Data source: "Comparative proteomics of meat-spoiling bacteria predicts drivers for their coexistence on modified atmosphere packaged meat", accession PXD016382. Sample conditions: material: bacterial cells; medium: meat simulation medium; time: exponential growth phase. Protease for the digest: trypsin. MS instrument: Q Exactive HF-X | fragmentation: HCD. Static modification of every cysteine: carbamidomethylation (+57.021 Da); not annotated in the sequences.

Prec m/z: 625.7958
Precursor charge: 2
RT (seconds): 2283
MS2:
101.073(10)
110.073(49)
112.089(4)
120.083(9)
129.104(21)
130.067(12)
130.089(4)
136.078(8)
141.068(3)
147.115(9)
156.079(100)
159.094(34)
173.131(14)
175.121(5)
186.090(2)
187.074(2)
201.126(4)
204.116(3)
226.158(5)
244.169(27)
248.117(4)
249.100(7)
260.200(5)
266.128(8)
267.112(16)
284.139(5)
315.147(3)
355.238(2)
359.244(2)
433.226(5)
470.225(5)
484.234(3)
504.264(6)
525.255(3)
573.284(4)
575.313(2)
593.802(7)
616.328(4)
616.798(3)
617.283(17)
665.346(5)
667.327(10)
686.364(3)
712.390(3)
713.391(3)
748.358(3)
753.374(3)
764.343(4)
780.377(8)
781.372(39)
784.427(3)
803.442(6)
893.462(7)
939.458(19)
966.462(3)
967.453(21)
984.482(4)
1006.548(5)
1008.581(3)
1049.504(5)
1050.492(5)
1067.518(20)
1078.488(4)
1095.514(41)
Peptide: RFEAYNWQH, 0.99
Mods: none; Monoisotopic mass: 1249.5629 Da; Intensity explained: 67%; Bonds covered: 6 of 8; Neutral mass: 1249.577 Da; Order taken from the database: R1-E3
Marked peaks: Q immonium 101.073, H immonium 110.073, R-NH3 immonium 112.089, F immonium 120.083, Y immonium 136.078, y1 156.079, W immonium 159.094, y2-H2O 266.128, y2-NH3 267.112, y2 284.139, int. WQ 315.147, b3 433.226, y3 470.225, b7++ 484.234, b4 504.264, prec-NH3++ 617.283, b5 667.327, a6 753.374, b6-NH3 764.343, b6 781.372, a7 939.458, b7 967.453, a8 1067.518, b8-NH3 1078.488, b8 1095.514